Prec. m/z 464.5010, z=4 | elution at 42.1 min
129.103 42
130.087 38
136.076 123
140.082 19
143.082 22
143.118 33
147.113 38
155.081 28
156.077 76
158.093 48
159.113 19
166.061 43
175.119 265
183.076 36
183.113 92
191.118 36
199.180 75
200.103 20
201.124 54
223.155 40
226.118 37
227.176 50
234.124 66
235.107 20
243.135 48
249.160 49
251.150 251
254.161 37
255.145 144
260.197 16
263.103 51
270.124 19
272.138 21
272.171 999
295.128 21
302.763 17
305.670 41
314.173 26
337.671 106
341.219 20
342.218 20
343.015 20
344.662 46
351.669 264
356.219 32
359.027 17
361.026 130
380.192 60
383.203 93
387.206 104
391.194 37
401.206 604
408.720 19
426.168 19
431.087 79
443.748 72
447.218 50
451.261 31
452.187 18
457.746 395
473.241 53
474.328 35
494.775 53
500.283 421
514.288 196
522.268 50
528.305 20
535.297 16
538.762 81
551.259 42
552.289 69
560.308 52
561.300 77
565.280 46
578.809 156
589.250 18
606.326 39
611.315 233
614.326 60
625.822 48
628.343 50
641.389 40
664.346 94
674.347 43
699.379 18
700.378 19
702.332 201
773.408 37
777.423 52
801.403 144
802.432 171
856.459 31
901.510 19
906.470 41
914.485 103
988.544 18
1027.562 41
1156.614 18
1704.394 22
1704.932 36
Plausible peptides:
- LHEGQHVLLEAQVEPR, 99%
Formula: C81H131N25O25
Theoretical neutral mass: 1853.9748 Da
Protein: Titin (sls, Q9I7U4)
Protein positions: 2634-2649
Taxon: Drosophila melanogaster
Observed mass: 1853.975 Da
Matched peaks: y2 (272.171), y4 (500.283), b8++ (457.746), y1 (175.119), b6++ (351.669), b2 (251.150), y5-NH3 (611.315), b6 (702.332), b9++ (514.288), b10++ (578.809), b7 (801.403), y2-NH3 (255.145), b8 (914.485), y3-H2O (383.203), internal LL-CO (199.180), b3 (380.192), b11++ (614.326), internal LL (227.176), y5 (628.343), internal LE (243.135), y1-NH3 (158.093), b9 (1027.562), y5-H2O++ (305.670), a2 (223.155), a7 (773.408), y2-H2O (254.161), internal LLE (356.219), internal LEA (314.173), internal AQ (200.103), y6 (699.379), b10 (1156.614), internal HEGQ (452.187)

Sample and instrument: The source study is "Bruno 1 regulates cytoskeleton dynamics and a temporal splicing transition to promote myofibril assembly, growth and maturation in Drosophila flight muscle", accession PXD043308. Taxon: Drosophila melanogaster. Sample conditions: material: flight muscle. The enzyme used for digestion was trypsin. Measured on Q Exactive HF (HCD).